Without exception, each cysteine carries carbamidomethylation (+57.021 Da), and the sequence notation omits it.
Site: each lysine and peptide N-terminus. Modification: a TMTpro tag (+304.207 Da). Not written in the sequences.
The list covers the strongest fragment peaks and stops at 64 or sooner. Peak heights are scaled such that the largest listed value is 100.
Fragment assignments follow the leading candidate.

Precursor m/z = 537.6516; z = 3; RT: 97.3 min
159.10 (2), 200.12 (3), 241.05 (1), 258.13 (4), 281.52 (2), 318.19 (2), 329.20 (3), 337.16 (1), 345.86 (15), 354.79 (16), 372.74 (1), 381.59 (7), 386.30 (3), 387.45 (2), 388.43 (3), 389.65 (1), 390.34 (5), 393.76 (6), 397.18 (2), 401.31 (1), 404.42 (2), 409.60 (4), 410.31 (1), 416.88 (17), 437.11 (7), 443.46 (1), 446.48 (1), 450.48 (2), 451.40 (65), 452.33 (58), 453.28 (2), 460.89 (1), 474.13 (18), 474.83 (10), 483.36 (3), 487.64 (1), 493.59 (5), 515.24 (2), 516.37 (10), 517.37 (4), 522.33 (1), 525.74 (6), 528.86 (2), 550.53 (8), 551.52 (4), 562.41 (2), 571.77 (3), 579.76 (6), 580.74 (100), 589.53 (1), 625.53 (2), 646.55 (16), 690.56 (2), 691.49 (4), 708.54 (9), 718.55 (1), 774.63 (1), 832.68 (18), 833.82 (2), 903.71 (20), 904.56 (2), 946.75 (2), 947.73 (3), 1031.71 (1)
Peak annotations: {"b7++ or y2": 580.74, "y1": 451.40, "b5": 903.71, "b4": 832.68, "b4++": 416.88, "y3++": 354.79, "b3": 646.55, "b6++": 516.37, "y3": 708.54, "y4++": 390.34, "y3-NH3": 691.49, "y5++": 483.36, "y5-H2O": 947.73, "y2-H2O": 562.41, "b4 iso1": 833.82, "b5 iso1": 904.56}
Possible identities:
* VLEWAQEK (prob. 99%)
Mods: only the fixed ones | Chemical formula: C62[13C]14H121N13[15N]4O20 | Calculated monoisotopic mass: 1609.9325 Da | Precursor error: +0.3 ppm | Matched intensity: 57% | Cleavages seen: 5 of 7 | Observed mass: 1609.933 Da | Order not fixed by the main ion series: V1-E3

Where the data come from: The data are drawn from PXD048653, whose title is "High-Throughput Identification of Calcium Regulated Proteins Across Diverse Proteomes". The sample comes from Homo sapiens. HEK293T lysate mixed with EGTA, CaCl2, MgCl2 or both, heated 42-62 °C, soluble fraction collected; reduced, alkylated, SP3 cleanup, LysC/trypsin digestion, TMTpro labelling, fractionation; Orbitrap Eclipse LC-MS/MS. The sample: strain: HEK293T; material: cell lysate, soluble fraction after heating; treatment: thermal gradient 42-62 °C (PISA). The proteins were cleaved with trypsin. MS2 spectra: CID, acquired on Orbitrap Eclipse. Expect fragment mass errors of up to 0.5 m/z.